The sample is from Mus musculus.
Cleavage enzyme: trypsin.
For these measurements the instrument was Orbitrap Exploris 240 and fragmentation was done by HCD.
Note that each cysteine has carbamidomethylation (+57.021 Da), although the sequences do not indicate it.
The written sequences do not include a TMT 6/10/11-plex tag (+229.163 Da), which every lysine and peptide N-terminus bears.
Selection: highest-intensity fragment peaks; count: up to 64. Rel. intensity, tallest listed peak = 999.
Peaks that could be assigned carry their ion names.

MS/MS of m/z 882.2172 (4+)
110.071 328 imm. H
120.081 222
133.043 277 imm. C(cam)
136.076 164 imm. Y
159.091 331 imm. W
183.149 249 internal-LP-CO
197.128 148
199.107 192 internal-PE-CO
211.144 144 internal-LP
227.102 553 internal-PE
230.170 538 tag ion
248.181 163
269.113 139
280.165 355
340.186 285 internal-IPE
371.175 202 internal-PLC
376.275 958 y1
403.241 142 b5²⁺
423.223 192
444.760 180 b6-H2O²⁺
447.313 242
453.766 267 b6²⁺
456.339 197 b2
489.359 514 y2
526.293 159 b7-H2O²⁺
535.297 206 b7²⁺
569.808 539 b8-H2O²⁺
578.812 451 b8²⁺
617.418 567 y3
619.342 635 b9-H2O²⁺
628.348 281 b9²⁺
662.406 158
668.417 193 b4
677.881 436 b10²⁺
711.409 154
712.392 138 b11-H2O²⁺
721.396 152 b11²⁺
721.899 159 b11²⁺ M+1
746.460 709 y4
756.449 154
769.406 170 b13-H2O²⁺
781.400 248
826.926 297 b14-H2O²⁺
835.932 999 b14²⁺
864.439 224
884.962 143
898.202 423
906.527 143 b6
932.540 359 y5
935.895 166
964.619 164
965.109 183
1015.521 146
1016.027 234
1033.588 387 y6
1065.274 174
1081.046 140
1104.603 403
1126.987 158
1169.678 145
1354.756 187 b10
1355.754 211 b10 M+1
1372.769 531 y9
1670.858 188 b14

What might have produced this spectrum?
LLPDHTYSVVSGGDPLCIPELTWEQLK
Match probability: 0.90

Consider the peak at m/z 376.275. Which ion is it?
Identity of m/z 376.275: y1 - the last residue (K), charge 1+.

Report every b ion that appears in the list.
b2, b4, b5, b6, b7, b8, b9, b10, b11 and b14.

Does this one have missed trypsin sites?
None.

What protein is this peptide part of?
Presequence protease, mitochondrial (Pitrm1, Q8K411), residues 225 to 251.